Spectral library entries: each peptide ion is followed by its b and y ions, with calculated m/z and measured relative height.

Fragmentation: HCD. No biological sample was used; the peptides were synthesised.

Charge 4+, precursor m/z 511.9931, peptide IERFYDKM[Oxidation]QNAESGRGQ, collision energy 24
824.394,0.03 b6;
771.356,0.04 b12^2;
709.367,0.03 b5;
706.835,0.22 b11^2;
704.332,0.09 y7;
671.316,0.29 b10^2;
668.799,0.03 y12^2;
644.627,0.18 y16^3;
633.295,0.51 y6;
614.295,0.08 b9^2;
611.286,0.02 y11^2;
601.613,0.05 y15^3;
550.266,0.01 b8^2;
546.303,0.02 b4;
543.584,0.02 b13^3;
514.573,0.08 b12^3;
504.252,1.00 y5;
471.559,0.23 b11^3;
447.880,0.22 b10^3;
417.220,0.16 y4;
412.701,0.04 b6^2;
409.866,0.01 b9^3;
399.235,0.02 b3;
355.187,0.01 b5^2;
352.670,0.02 y7^2;
317.151,0.01 y6^2;
252.630,0.08 y5^2;
243.134,0.02 b2;
147.076,0.02 y1

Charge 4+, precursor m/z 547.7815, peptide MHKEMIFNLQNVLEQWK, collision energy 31
1144.564,0.03 b9;
1031.480,0.06 b8;
916.489,0.17 y7;
802.446,0.10 y6;
770.369,0.11 b6;
743.371,0.08 b12^2;
703.377,1.00 y5;
693.836,0.40 b11^2;
657.285,0.04 b5;
636.815,0.28 b10^2;
590.293,0.55 y4;
572.786,0.30 b9^2;
526.244,0.03 b4;
516.244,0.27 b8^2;
462.893,0.01 b11^3;
461.251,0.11 y3;
459.222,0.03 b7^2;
385.688,0.03 b6^2;
352.192,0.05 y5^2;
333.192,0.20 y2;
269.107,0.12 b2;
147.113,0.07 y1

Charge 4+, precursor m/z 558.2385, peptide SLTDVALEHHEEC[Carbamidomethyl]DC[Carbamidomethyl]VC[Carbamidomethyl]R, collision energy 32
1264.450,0.18 y9;
1127.391,0.15 y8;
998.349,0.12 y7;
964.888,0.18 y15^2;
907.374,0.42 y14^2;
898.864,0.06 b15^2;
869.306,0.13 y6;
857.840,1.00 y13^2;
822.322,0.47 y12^2;
818.849,0.03 b14^2;
765.780,0.19 y11^2;
709.276,0.19 y5;
701.258,0.42 y10^2;
677.277,0.20 y16^3;
643.594,0.05 y15^3;
632.729,0.26 y9^2;
605.252,0.16 y14^3;
599.579,0.03 b15^3;
594.249,0.36 y4;
572.229,0.10 y13^3;
552.278,0.03 b10^2;
435.157,0.03 y6^2;
434.218,0.30 y3;
417.198,0.05 b4;
335.150,0.45 y2;
297.628,0.05 y4^2;
217.613,0.03 y3^2;
201.123,0.59 b2;
175.119,0.22 y1

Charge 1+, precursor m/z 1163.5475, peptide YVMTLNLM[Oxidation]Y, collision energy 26
1000.484,0.06 y8;
982.474,0.39 b8;
901.416,0.38 y7;
835.438,1.00 b7;
770.375,0.30 y6;
722.354,0.53 b6;
669.328,0.34 y5;
608.311,0.22 b5;
556.244,0.56 y4;
495.227,0.29 b4;
442.201,0.30 y3;
394.180,0.10 b3;
329.117,0.58 y2;
263.139,0.14 b2

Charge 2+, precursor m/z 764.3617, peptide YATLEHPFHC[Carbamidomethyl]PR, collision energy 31
1192.568,0.06 y9;
1079.484,0.17 y8;
950.441,0.41 y7;
813.382,1.00 y6;
716.330,0.07 y5;
715.341,0.10 b6;
682.830,0.06 y11^2;
647.311,0.16 y10^2;
569.261,0.08 y4;
475.724,0.11 y7^2;
432.202,0.11 y3;
407.195,0.05 y6^2;
336.155,0.16 b3;
272.172,0.09 y2;
235.108,0.08 b2;
175.119,0.08 y1